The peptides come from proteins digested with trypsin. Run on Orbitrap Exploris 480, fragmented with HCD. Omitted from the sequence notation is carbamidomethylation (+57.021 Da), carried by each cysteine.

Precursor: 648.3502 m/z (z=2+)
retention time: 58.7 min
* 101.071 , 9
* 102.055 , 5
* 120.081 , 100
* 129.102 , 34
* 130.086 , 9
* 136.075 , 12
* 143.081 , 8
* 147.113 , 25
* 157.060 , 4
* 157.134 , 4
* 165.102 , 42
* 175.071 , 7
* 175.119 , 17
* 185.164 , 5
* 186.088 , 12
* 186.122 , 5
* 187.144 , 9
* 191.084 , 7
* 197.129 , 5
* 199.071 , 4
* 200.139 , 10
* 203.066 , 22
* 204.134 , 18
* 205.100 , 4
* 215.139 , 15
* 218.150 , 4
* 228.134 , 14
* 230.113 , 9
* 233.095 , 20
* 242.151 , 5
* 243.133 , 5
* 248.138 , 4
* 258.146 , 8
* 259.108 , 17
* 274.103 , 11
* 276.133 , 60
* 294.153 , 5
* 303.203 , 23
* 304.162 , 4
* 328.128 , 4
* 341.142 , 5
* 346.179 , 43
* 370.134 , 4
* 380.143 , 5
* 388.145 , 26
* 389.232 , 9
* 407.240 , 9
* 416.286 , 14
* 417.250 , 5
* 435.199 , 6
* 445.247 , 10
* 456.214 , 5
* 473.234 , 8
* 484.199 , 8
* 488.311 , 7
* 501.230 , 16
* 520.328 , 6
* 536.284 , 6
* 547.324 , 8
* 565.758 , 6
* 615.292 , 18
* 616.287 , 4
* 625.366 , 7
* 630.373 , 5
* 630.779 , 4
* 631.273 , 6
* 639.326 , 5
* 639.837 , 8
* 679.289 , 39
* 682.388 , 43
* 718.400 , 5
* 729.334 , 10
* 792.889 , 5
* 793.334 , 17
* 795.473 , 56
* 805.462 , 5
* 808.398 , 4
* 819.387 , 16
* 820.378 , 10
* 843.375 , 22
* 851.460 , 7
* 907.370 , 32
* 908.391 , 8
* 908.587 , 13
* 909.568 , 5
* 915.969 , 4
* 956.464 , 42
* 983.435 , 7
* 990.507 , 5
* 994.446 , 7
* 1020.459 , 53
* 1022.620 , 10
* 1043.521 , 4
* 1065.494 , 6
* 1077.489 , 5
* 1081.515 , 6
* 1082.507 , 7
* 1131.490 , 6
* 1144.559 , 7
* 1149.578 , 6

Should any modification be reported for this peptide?
Negative.

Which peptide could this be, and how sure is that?
SDANIIGHVLEK (prob. 0.99)

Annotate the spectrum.
ion	m/z
immonium E	102.055
y(1)-H2O	129.102
y(1)-NH3	130.086
y(1)	147.113
a(2)	175.071
b(2)	203.066
y(2)-H2O	258.146
b(3)	274.103
b(4)-H2O	370.134
b(4)	388.145
internal IGHV	407.240
a(5)	473.234
b(5)-NH3	484.199
y(4)	488.311
b(5)	501.230
y(10)++	547.324
y(5)	625.366
parent-NH3++	639.837
y(6)	682.388
y(7)	795.473
b(8)	808.398
Another precursor seems to contribute: FQLNNPM[Oxidation]MER [z=2] - y(1) 175.119, b(2) 276.133, y(2) 304.162, y(3) 435.199, y(5) 679.289, y(6) 793.334, y(7) 907.370, y(8) 1020.459